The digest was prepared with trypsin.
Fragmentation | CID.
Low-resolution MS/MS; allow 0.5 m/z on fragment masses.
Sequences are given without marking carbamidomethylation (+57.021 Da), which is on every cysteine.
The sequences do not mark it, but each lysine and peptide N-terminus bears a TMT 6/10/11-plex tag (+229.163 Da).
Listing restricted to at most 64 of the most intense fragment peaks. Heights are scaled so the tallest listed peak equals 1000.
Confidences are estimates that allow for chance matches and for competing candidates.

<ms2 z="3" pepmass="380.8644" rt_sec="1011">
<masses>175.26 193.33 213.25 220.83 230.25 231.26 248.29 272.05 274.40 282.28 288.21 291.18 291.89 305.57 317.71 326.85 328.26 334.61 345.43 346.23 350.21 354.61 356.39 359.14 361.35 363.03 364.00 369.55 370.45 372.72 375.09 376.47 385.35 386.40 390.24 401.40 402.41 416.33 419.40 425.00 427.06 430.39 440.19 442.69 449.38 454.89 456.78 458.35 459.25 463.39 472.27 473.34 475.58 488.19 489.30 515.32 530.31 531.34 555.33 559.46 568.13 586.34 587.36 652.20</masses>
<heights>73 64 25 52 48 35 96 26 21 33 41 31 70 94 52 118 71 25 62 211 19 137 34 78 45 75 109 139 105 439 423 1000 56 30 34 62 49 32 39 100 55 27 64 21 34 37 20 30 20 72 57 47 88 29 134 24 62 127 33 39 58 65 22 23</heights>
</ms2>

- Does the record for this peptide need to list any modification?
  No modification to report.

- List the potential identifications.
  CVPDGAHR (prob. 90%)

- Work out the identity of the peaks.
  y1 175.26; y4 440.19; y5 555.33; y6^2+ 326.85; y7^2+ 376.47; b1 390.24; b2 489.30; b3 586.34; precursor-18^3+ 375.09; b3 iso1 587.36

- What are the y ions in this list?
  y1, y4, y5, y6 and y7.

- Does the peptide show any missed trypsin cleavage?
  No missed cleavages.

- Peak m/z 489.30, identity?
  m/z 489.30 is labelled b2, which refers to the first 2 residues (CV), charge 1+.